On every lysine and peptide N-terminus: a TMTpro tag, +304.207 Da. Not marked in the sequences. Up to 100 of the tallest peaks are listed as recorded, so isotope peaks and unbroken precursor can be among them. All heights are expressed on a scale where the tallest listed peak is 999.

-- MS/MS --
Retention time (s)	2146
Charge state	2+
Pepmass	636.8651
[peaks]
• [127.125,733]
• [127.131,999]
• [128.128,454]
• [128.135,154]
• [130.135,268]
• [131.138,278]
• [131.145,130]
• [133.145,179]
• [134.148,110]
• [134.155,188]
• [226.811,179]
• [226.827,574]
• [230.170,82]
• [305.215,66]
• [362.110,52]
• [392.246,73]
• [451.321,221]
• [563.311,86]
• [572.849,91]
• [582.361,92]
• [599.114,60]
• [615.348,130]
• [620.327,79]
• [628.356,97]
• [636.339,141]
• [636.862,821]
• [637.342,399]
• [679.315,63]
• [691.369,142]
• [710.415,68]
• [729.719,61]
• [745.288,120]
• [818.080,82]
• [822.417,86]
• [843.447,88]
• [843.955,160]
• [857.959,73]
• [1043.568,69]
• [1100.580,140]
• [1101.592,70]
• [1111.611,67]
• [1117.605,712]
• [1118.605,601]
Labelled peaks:
451.321	y_1 +K
582.361	y_2 +M
710.415	y_4 +GA
392.246	b_1 +S
563.311	b_3 +GN
620.327	b_4 +G
691.369	b_5 +A
822.417	b_6 +M
628.356	prec-NH3++
636.862	prec++
305.215	cleaved tag
127.125	tag reporter
127.131	tag reporter
128.128	tag reporter
128.135	tag reporter
130.135	tag reporter
131.138	tag reporter
131.145	tag reporter
133.145	tag reporter
134.148	tag reporter
134.155	tag reporter
Candidate: SGNGAMK, probability 0.99
Molecular formula: C41[13C]14H95N11[15N]4O16S | Precursor error: +0.3 ppm | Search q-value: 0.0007 | Protein match: Regulatory protein (phcB, Q6MIS7) | Position in protein: 2-8 | Measured neutral mass: 1271.716 Da | Order not fixed by the main ion series: G2-N3

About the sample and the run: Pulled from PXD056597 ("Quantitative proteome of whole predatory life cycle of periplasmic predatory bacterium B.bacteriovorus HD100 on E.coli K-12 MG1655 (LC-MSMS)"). The sample analysed here came from Bdellovibrio bacteriovorus HD100. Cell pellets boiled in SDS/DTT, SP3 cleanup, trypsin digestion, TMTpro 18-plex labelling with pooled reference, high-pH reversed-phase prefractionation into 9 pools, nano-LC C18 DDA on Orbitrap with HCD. The sample: strain: HD100 and K-12 MG1655; material: cell pellet; genotype: wild type; medium: Ca/HEPES buffer. Digestion was done with trypsin. Spectrometer: Orbitrap Fusion Lumos.